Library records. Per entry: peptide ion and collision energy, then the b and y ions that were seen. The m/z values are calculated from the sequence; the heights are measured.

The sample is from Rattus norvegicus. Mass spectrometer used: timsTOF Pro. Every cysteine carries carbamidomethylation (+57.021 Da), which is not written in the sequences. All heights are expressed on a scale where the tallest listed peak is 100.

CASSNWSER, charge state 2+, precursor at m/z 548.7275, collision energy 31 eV
319.107 70 b3 / 391.194 68 y3
691.316 100 y5 / 865.380 80 y7
936.417 52 y8

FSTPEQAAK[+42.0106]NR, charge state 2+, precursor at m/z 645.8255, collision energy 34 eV
235.108 33 b2 / 289.162 44 y2
459.267 40 y3 / 530.305 69 y4
601.342 21 y5 / 690.309 30 b6
729.400 76 y6 / 761.346 14 b7
832.384 27 b8 / 858.443 28 y7
955.496 100 y8 / 1002.489 33 b9
1056.543 19 y9 / 1143.575 30 y10

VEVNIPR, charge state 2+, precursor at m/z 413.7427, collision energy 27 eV
229.118 32 b2 / 272.172 36 y2
385.256 27 y3 / 499.299 84 y4
598.367 100 y5 / 727.410 75 y6

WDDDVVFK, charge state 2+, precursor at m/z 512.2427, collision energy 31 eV
294.181 100 y2 / 302.114 79 b2
492.318 87 y4 / 607.345 33 y5
631.236 88 b5 / 722.372 63 y6
837.399 86 y7

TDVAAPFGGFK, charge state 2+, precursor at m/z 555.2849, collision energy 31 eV
217.082 43 b2 / 294.181 11 y2
316.150 40 b3 / 351.203 28 y3
387.187 25 b4 / 408.224 20 y4
458.225 19 b5 / 555.277 29 b6
555.293 17 y5 / 652.345 100 y6
723.382 88 y7 / 794.420 62 y8
893.488 62 y9 / 1008.515 34 y10

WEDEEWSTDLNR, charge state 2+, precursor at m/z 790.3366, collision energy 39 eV
289.162 90 y2 / 316.129 59 b2
402.246 47 y3 / 431.156 32 b3
517.273 39 y4 / 560.199 48 b4
618.321 28 y5 / 689.241 84 b5
705.353 57 y6 / 875.321 44 b6
891.432 100 y7 / 1020.474 16 y8
1149.517 17 y9 / 1264.544 65 y10